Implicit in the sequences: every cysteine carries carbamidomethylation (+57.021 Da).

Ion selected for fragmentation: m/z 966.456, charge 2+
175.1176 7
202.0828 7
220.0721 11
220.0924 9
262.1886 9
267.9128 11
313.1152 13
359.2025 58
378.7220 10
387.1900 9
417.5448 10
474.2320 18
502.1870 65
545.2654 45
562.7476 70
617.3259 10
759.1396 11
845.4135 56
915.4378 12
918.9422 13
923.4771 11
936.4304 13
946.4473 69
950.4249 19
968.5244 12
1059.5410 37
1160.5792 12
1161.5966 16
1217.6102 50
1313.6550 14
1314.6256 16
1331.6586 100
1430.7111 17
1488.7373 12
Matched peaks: 1331.6586 -> y13; 946.4473 -> y9; 502.1870 -> b5; 359.2025 -> y3; 845.4135 -> y8; 1217.6102 -> y12; 545.2654 -> y5; 1059.5410 -> y10; 474.2320 -> y4; 1430.7111 -> y14; 1314.6256 -> y13-NH3; 1313.6550 -> y13-H2O; 313.1152 -> b3-H2O; 1160.5792 -> y11; 175.1176 -> y1; 202.0828 -> b2
Assignment: [Carbamyl]-GTENGVNGTLTSNVADSPR
ID confidence: 0.99
Could also be: nothing close
Modified residues: carbamylation on the N-terminus
Chemical formula: C76H126N26O33
From protein: Translocating chain-associated membrane protein 1 (TRAM1, Q15629)

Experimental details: The sample originates from Homo sapiens. Recorded for this sample: strain: NB4; material: cells; medium: RPMI-1640; method: label-free nanoLC-MS/MS, Q Exactive, Top10 HCD. Digest: trypsin. Fragment ions were generated by HCD.